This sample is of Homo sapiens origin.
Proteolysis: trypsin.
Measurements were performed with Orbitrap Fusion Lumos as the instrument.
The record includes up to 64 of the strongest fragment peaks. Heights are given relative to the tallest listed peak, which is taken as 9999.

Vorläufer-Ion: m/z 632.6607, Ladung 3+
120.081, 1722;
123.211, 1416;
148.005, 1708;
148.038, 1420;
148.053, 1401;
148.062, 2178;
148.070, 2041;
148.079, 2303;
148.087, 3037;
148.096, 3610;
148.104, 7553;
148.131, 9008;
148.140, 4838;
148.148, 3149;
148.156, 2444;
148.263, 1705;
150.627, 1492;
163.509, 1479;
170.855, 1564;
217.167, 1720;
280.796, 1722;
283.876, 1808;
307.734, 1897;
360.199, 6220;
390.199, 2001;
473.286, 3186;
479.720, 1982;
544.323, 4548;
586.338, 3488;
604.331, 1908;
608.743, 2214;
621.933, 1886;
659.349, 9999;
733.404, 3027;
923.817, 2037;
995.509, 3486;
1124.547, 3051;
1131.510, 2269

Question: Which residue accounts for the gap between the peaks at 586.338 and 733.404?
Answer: The separation is 147.066, consistent with phenylalanine (F) at residue mass 147.068.

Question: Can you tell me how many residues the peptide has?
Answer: Residue count: 17.

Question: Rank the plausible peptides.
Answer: KAC[Carbamidomethyl]LIFFDEIDAIGGAR - near certain

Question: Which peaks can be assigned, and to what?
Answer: 360.199: y(4) | 473.286: y(5) | 544.323: y(6) | 659.349: y(7) | 586.338: b(5) | 733.404: b(6) | 995.509: b(8) | 1124.547: b(9) | 120.081: immonium F